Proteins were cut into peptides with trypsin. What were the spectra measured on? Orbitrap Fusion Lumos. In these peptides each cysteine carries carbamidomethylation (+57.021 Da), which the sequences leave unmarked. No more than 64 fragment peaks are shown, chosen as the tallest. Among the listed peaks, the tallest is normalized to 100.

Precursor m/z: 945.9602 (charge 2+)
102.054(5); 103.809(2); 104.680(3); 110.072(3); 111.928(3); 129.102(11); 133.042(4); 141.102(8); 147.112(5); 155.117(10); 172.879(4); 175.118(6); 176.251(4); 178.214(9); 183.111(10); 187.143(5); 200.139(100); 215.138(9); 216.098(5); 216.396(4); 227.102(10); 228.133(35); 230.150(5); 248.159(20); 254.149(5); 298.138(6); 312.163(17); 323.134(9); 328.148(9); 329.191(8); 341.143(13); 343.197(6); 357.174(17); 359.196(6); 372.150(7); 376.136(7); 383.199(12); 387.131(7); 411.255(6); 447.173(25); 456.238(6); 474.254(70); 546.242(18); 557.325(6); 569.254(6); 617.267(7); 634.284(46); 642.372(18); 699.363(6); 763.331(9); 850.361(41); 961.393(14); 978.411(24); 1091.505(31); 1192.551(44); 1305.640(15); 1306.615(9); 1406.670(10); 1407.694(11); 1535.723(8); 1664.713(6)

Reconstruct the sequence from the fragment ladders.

The precursor m/z of 945.9602 at charge 2+ translates to a neutral mass of 1889.906 Da.

y series, C-terminal end first, starting from the mass of water plus a proton (19.018):
y1 147.112: +128.094 = K
y2 248.159: +101.047 = T
y4 474.254: +226.095 = a gap that could be E + P
y5 634.284: +160.030 = C(+57.02)
y6 763.331: +129.047 = E
y7 850.361: +87.030 = S
y8 978.411: +128.050 = Q
y9 1091.505: +113.094 = L/I
y10 1192.551: +101.046 = T
y11 1305.640: +113.089 = L/I
y12 1406.670: +101.030 = T
From the last y ion to the whole peptide (MH+): 484.24 = a gap, left open

Series: b; read from: N-terminus; start: a proton (1.007):
b2 228.133: +227.126 = a gap that could be A + R, or L/I + N, or Q + V
b3 357.174: +129.041 = E
b(n) 699.363: +342.189 = a gap that could be R + W

Joining the ladders at b 357.174 and y 1406.670: 128.08 = a gap that could be K, or Q, or A + G

Together the steps give [227.126]E[128.08]TLTLQSEC[226.095]TK, with each open stretch written as its mass. Leu and Ile weigh the same, so both are written L.

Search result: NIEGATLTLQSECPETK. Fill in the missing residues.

- NI: calculated 227.127, observed 227.126
- GA: calculated 128.059, observed 128.08
- PE: calculated 226.095, observed 226.095
The peptide's calculated mass is 1889.904 Da.

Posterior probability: 0.99
Fragment ions:
147.112 y1
248.159 y2
474.254 y4
634.284 y5
763.331 y6
850.361 y7
978.411 y8
1091.505 y9
1192.551 y10
1305.640 y11
1406.670 y12
228.133 b2
357.174 b3
699.363 b7
129.102 y1-H2O
230.150 y2-H2O
359.196 y3-H2O
456.238 y4-H2O
617.267 y5-NH3
961.393 y8-NH3
569.254 b6-NH3
200.139 a2
187.143 int(TL-CO)
215.138 int(TL)
216.098 int(QS)
227.102 int(PE)
328.148 int(PET)
343.197 int(TLQ)
387.131 int(ECP)
102.054 immonium E
133.042 immonium C(cam)